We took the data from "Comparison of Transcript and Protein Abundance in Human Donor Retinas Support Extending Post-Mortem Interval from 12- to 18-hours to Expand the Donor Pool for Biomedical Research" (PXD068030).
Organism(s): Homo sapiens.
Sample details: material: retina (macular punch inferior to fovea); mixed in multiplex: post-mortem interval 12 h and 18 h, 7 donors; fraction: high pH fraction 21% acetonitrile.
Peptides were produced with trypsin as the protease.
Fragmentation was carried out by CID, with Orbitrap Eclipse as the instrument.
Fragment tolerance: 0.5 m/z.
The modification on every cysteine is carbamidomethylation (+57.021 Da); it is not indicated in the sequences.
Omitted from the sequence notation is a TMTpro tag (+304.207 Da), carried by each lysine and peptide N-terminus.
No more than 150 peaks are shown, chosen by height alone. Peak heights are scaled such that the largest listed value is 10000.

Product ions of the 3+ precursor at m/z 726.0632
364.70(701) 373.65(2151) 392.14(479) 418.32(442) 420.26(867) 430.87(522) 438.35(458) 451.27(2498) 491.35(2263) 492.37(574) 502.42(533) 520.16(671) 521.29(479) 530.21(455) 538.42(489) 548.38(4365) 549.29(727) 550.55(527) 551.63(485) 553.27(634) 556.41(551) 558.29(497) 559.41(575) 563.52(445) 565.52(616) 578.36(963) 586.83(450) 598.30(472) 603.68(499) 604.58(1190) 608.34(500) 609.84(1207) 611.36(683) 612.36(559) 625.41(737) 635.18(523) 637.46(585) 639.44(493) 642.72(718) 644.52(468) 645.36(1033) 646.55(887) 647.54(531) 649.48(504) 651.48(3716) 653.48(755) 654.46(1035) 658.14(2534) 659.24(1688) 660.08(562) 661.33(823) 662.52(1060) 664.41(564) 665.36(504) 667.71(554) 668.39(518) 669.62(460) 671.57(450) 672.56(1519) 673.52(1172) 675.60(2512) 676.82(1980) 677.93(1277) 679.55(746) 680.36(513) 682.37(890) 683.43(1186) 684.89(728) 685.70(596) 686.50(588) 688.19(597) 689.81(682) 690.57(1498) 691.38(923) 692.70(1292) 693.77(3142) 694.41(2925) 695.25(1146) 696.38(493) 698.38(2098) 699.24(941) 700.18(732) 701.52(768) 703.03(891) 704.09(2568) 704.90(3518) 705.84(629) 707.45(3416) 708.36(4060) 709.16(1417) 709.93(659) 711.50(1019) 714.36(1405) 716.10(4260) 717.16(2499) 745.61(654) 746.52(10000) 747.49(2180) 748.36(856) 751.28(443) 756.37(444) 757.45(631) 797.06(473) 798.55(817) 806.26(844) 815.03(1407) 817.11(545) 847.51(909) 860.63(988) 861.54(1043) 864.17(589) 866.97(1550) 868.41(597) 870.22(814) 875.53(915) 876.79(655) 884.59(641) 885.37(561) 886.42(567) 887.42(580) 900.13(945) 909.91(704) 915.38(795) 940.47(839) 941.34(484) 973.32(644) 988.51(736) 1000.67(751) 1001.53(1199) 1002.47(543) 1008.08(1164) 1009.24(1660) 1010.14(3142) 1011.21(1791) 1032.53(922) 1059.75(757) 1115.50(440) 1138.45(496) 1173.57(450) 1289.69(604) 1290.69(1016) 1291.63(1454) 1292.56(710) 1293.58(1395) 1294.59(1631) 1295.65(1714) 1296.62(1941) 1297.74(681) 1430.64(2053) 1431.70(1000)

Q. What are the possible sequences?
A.
* SVPSPDTANQEPTPK (99%)

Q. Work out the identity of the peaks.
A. 451.27 [y1], 491.35 [b2], 492.37 [b2 13C], 548.38 [y2], 549.29 [y2 13C], 559.41 [y7(2+)], 578.36 [b9-H2O(2+)], 645.36 [y9(2+)], 649.48 [y3], 651.48 [b10(2+)], 703.03 [y10(2+)], 716.10 [b11(2+)], 746.52 [y4], 747.49 [y4 13C], 815.03 [b13(2+)], 875.53 [y5], 887.42 [b6], 988.51 [b7], 1173.57 [b9], 1289.69 [y9], 1430.64 [b11], 1431.70 [b11 13C]

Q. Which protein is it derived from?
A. Microtubule-associated protein 1A (MAP1A, P78559), residues 1157 to 1171.

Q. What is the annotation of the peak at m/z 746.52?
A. The identity of the m/z 746.52 peak is y4: the last 4 residues (PTPK), charge 1+.